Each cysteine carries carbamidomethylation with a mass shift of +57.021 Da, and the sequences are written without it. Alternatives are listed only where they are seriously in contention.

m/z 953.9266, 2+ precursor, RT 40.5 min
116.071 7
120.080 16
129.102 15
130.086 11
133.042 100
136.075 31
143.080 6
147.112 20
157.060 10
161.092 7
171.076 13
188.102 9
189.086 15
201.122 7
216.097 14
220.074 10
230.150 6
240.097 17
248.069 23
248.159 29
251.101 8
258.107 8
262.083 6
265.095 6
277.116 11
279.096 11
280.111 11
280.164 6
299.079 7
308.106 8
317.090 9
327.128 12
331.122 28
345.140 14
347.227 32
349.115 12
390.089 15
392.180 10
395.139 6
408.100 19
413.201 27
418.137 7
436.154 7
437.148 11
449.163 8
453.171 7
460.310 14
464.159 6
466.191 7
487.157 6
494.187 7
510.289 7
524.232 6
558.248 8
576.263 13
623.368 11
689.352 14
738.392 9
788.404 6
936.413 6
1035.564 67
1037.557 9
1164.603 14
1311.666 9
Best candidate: STCSCFEPSLDYIVTK
ID confidence: 0.99
Close rivals: none close
Mods: only the fixed ones | Theoretical neutral mass: 1905.8489 Da | Precursor error: -5.3 ppm | Explained intensity: 61% | Bond coverage: 12 of 15 | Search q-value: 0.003 | Source protein: Pyrimidine-specific carbamoyl phosphate synthase-aspartate carbamoyl transferase (DASC09_030610, A0AAV5QM84) | Neutral mass: 1905.839 Da | Order not shown by the fragments: S1-T2, P8-L10
Explained peaks:
133.042	imm. C(cam)
1035.564	y9+
347.227	y3+
136.075	imm. Y
248.159	y2+
413.201	int. PSLD
147.112	y1+
408.100	int. CSC
120.080	imm. F
189.086	b2+
390.089	int. CSC-H2O
129.102	y1-H2O+
460.310	y4+
1164.603	y10+
576.263	int. PSLDY
171.076	b2-H2O+
349.115	b3+
623.368	y5+
130.086	y1-NH3+
437.148	int. CFE
392.180	int. LDY
1311.666	y11+
738.392	y6+
436.154	b4+
418.137	b4-H2O+
161.092	a2+
230.150	y2-H2O+

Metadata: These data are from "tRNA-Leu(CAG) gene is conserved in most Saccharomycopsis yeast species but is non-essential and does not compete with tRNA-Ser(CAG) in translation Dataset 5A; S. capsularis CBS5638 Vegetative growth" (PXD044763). Source species: Saccharomycopsis capsularis. Recorded for this sample: strain: CBS5638; material: cells; time: 3 days (vegetative growth); medium: YPD agar. The digest was prepared with trypsin. Acquired on Q Exactive with HCD.